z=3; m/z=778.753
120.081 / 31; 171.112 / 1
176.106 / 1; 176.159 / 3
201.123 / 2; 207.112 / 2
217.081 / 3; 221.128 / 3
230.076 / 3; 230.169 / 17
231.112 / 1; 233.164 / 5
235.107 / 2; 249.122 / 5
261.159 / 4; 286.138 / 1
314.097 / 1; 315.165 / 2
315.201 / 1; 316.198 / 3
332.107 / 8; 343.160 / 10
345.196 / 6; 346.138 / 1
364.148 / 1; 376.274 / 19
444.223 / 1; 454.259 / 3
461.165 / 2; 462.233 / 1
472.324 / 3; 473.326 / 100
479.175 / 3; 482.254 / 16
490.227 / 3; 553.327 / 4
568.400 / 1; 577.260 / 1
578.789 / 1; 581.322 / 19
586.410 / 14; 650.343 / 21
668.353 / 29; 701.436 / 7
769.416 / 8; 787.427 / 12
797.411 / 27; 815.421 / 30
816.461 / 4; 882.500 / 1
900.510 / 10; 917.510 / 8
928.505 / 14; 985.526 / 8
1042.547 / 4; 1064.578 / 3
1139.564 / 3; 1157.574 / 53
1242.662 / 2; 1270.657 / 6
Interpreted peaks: 120.081 = immonium F, 171.112 = int IG, 207.112 = int SF-CO, 217.081 = int TD, 221.128 = int FT-CO, 230.076 = int GGD, 230.169 = tag ion, 231.112 = int FT-H2O, 233.164 = int FI-CO, 235.107 = int SF, 249.122 = int FT, 261.159 = int FI, 286.138 = int GDL, 314.097 = int TDD-H2O, 332.107 = int TDD, 343.160 = int IGGD, 345.196 = b1, 346.138 = int FTD-H2O, 364.148 = int FTD, 376.274 = y1, 454.259 = a2, 473.326 = y2, 479.175 = int FTDD, 482.254 = b2, 553.327 = a3, 568.400 = y3-H2O, 581.322 = b3, 586.410 = y3, 650.343 = b4-H2O, 668.353 = b4, 701.436 = y4, 787.427 = a5, 797.411 = b5-H2O, 815.421 = b5, 816.461 = y5, 900.510 = a6, 917.510 = y6, 928.505 = b6, 985.526 = b7, 1042.547 = b8, 1064.578 = y7, 1139.564 = b9-H2O, 1157.574 = b9, 1242.662 = a10, 1270.657 = b10
First choice: [TMT6plex]-DHVSFIGGDLFTDDLPK[TMT6plex] [0.99]
Mods: a TMT 6/10/11-plex tag on the N-terminus and a TMT 6/10/11-plex tag on K17; Backbone bonds with an ion: 16 of 16; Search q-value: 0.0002; Protein match: Acetylserotonin O-methyltransferase (NEMVEDRAFT_v1g179511, A7RLU9); Observed mass: 2333.237 Da

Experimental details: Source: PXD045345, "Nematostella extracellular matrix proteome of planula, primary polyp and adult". The biological source of the sample is Nematostella vectensis. Sample details: material: decellularized mesoglea (extracellular matrix). The proteins were cleaved with trypsin. Instrument: Q Exactive.